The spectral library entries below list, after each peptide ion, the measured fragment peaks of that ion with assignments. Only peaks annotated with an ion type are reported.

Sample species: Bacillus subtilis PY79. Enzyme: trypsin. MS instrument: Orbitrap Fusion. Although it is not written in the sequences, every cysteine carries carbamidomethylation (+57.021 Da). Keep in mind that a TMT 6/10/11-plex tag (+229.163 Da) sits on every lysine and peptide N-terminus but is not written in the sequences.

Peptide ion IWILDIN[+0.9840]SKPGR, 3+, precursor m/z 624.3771
    159.09; 0.093 = Imm-W
    175.12; 0.077 = y1
    230.17; 0.504 = cleaved tag
    272.18; 0.073 = int WI-CO
    300.17; 0.041 = int WI
    312.17; 0.107 = y3-NH3
    315.26; 0.145 = a1
    329.19; 0.116 = y3
    343.26; 0.241 = b1
    343.73; 0.028 = y4^2+
    436.25; 0.022 = y6-NH3^2+
    445.30; 0.079 = int SK
    501.34; 0.030 = a2
    529.34; 0.256 = b2
    560.33; 0.033 = int N[+0.9840]SK
    614.42; 0.030 = a3
    615.36; 0.201 = y9^2+
    642.42; 0.198 = b3
    755.48; 0.032 = y5-H2O
    755.50; 0.068 = b4
    756.46; 0.023 = y5-NH3
    773.49; 1.000 = y5
    870.53; 0.332 = b5
    888.51; 0.259 = y6
    983.59; 0.029 = y7-H2O
    983.61; 0.026 = b6
    1001.60; 0.375 = y7
    1098.64; 0.121 = b7
    1116.62; 0.055 = y8
    1229.71; 0.097 = y9
    1528.88; 0.090 = y11
Chance of being right: 99%

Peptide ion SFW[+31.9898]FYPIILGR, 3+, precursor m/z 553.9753
    120.08; 0.277 = Imm-F
    136.08; 0.399 = Imm-Y
    175.12; 0.061 = y1
    183.15; 0.179 = int PI-CO
    199.18; 0.023 = int II-CO
    211.15; 0.147 = int PI
    215.12; 0.032 = y2-NH3
    227.18; 0.024 = int II
    230.17; 0.130 = cleaved tag
    232.14; 0.032 = y2
    289.21; 0.024 = a1
    317.20; 0.127 = b1
    324.23; 0.093 = int PII
    328.20; 0.044 = y3-NH3
    345.23; 0.076 = y3
    436.28; 0.088 = a2
    441.28; 0.019 = y4-NH3
    446.26; 0.016 = b2-H2O
    458.31; 0.297 = y4
    464.27; 0.289 = b2
    571.40; 0.182 = y5
    651.42; 0.029 = y6-NH3
    664.33; 0.118 = b3-H2O
    668.45; 1.000 = y6
    682.34; 0.875 = b3
    801.42; 0.104 = a4
    811.40; 0.029 = b4-H2O
    829.41; 0.240 = b4
    831.51; 0.060 = y7
    978.58; 0.043 = y8
    992.48; 0.033 = b5
Chance of being right: 90%